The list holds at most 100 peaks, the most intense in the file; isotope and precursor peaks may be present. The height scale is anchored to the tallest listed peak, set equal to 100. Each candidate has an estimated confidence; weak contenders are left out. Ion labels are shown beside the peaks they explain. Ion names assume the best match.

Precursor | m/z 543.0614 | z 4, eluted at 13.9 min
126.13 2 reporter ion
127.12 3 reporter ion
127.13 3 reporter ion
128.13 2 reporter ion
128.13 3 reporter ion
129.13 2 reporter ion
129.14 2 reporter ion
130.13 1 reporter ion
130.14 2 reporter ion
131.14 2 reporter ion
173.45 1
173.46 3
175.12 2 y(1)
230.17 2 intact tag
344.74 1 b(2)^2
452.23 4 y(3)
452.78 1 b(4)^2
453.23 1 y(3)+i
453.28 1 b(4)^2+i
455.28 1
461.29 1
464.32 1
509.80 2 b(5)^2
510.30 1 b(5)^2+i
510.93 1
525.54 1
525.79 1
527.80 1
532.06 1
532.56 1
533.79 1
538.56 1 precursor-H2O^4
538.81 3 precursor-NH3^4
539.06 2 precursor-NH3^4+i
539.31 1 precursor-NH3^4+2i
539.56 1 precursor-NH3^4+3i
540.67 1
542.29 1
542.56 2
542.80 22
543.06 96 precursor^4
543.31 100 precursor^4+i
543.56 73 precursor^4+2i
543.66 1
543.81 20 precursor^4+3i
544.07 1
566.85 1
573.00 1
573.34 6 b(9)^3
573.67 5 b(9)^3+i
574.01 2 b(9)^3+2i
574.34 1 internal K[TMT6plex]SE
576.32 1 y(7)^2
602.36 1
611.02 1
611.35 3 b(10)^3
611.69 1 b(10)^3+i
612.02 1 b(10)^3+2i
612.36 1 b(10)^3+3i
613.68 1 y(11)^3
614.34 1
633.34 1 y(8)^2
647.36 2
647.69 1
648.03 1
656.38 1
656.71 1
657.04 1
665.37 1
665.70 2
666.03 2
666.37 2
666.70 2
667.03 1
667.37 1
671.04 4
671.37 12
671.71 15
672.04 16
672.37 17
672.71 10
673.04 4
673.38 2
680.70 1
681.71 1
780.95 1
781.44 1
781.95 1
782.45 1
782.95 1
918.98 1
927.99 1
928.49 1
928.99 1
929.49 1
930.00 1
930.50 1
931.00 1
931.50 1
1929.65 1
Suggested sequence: [TMT6plex]-TK[TMT6plex]SENINK[TMT6plex]DNYR
Probability correct: 0.99
Elemental formula: C85[13C]12H160N23[15N]3O29
Calculated monoisotopic mass: 2168.2158 Da
Precursor error: +0.3 ppm
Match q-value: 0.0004
Source protein: Dynein axonemal heavy chain 17 (DNAH17, Q9UFH2)
Stretches of unproven order: S3-E4, I6-D9

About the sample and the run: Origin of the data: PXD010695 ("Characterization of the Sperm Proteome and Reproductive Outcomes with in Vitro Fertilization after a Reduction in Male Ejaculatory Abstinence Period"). The sample was obtained from Homo sapiens. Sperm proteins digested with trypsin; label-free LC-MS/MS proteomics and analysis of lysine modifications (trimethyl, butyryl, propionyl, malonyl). The digestion used trypsin. The spectra come from Orbitrap Fusion, and fragmentation was by HCD.